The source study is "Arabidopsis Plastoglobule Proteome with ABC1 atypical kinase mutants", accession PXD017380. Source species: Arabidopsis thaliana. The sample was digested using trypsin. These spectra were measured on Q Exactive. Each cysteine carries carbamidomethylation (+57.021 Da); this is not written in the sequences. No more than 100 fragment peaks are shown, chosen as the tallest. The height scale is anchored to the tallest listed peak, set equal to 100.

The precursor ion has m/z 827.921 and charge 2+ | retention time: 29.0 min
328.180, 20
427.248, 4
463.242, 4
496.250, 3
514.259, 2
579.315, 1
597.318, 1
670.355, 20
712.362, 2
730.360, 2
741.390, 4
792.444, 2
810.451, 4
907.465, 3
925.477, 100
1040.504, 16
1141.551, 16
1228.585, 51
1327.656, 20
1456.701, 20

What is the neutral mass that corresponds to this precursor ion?
1653.827 Da, which is the difference m/z − 1.00728 multiplied by 2.

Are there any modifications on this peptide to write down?
None.

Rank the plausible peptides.
VVEVSTDPSAPSRPVD (0.99)

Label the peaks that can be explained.
670.355 is y(6), 741.390 is y(7), 925.477 is y(9), 463.242 is y(9)++, 1040.504 is y(10), 1141.551 is y(11), 1228.585 is y(12), 1327.656 is y(13), 1456.701 is y(14), 730.360 is b(7), 907.465 is y(9)-H2O, 712.362 is b(7)-H2O